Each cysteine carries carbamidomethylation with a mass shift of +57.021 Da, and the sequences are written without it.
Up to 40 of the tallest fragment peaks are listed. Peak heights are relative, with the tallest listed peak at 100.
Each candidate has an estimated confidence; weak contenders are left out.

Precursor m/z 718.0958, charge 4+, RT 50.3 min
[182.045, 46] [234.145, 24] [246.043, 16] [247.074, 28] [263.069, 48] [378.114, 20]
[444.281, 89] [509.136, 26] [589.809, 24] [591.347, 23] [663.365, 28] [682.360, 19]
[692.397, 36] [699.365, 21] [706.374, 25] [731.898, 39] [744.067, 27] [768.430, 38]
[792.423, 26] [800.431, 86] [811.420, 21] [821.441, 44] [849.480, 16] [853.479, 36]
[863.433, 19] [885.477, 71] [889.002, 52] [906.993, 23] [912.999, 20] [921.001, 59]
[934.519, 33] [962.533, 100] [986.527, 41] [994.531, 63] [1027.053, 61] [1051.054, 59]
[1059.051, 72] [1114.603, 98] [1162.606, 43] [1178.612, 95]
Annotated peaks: y2 +SK (234.15); y4 +PL (444.28); y5 +F (591.35); y6 +T (692.40); y7 +E (821.44); y8 +I (934.52); y10 +PM[Oxidation] (1178.61); y10++ (589.81); y13++ +GVK (731.90); y14++ +H (800.43); y16++ +GL (885.48); y17++ +A (921.00); y18++ +F (994.53); y18+++ (663.37); y19++ +E (1059.05); y19+++ (706.37); y20+++ +L (744.07); b2 +DM[Oxidation] (263.07); b4 +MD (509.14); y14-CH4SO++ (768.43); y16-CH4SO++ (853.48); y17-CH4SO++ (889.00); y18-CH4SO++ (962.53); y19-CH4SO++ (1027.05); int. MD (247.07); int. MDM (378.11)
Top hit: DM[Oxidation]MDMLEFAGLHGVKPM[Oxidation]IETFPLSK
How sure: fairly high
Close rivals: DMM[Oxidation]DMLEFAGLHGVKPM[Oxidation]IETFPLSK, very low
Elemental formula: C127H201N29O38S4 | Calculated mass: 2868.3570 Da | Intensity explained: 73% | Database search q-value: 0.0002 | Protein: Enoyl reductase (ER) domain-containing protein (PPAR00522_LOCUS15430, A0A7S0VAU5) | Observed mass: 2868.354 Da | Residues whose order the peaks leave open: D1-M2, M3-D4, G10-L11, G13-K15, P16-M17, P22-L23, S24-K25

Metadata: The sample derives from Polytomella sp. SAG 198.80. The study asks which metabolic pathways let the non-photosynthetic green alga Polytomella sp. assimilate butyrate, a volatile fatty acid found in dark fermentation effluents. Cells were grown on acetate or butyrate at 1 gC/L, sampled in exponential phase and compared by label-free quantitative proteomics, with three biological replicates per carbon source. Conditions of this sample: strain: SAG 198.80; material: cells; medium: HBP medium with butyrate (1 gC/L); time: exponential growth phase. The sample was digested using trypsin. Instrument for these spectra: Q Exactive HF.